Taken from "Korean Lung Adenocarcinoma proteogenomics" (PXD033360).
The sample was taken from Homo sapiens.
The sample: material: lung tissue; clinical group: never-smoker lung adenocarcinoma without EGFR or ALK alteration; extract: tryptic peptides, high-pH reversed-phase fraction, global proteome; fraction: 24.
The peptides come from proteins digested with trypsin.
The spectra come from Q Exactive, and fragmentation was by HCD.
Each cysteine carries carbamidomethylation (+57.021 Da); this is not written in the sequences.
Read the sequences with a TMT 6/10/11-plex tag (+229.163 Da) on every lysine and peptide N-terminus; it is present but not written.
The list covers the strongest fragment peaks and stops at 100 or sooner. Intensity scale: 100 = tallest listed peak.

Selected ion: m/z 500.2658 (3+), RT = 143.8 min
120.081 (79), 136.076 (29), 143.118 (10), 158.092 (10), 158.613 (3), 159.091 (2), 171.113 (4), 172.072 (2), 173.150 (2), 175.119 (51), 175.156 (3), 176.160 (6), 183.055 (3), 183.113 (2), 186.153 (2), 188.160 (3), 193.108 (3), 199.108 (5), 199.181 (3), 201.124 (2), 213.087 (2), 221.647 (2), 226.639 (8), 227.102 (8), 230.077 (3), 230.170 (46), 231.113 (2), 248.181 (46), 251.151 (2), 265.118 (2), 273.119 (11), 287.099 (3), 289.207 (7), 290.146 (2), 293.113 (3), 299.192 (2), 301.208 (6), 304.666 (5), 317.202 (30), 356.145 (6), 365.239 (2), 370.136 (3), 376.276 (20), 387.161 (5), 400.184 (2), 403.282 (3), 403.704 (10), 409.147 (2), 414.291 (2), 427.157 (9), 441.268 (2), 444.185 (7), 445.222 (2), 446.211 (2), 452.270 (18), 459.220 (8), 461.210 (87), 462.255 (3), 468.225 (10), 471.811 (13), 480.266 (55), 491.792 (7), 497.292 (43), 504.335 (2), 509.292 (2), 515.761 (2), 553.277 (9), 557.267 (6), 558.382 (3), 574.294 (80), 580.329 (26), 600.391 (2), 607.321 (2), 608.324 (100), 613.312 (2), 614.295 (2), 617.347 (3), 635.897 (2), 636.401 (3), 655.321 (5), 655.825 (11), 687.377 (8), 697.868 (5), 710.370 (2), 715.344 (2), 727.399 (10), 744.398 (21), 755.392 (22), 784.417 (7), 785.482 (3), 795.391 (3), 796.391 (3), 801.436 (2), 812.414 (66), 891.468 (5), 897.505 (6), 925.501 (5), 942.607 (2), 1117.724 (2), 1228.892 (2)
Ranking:
* SYQFGIIGNDR (99%)
Modifications: only the fixed ones
Molecular formula: C64[13C]4H104N17[15N]O20
Calculated mass: 1497.7779 Da
Error: -1.5 ppm
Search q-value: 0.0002
Protein: 182 kDa tankyrase-1-binding protein (TNKS1BP1, Q9C0C2)
Protein positions: 1121-1131
Neutral mass: 1497.776 Da
Order taken from the database: G8-N9
Annotated peaks: Imm-F at 120.081, Imm-Y at 136.076, int GI-CO at 143.118, y1-NH3 at 158.092, int GI at 171.113, int GN at 172.072, y1 at 175.119, int ND at 230.077, cleaved tag at 230.170, y2-NH3 at 273.119, int GND at 287.099, a1 at 289.207, y2 at 290.146, b1 at 317.202, y3-NH3 at 387.161, int IGND at 400.184, y4-NH3 at 444.185, a2 at 452.270, y4 at 461.210, b2-H2O at 462.255, b2 at 480.266, y5-NH3 at 557.267, y5 at 574.294, a3 at 580.329, b3 at 608.324, y6 at 687.377, a4 at 727.399, y7 at 744.398, b4 at 755.392, a5 at 784.417, b5-NH3 at 795.391, b5 at 812.414, y8 at 891.468, a6 at 897.505, b6 at 925.501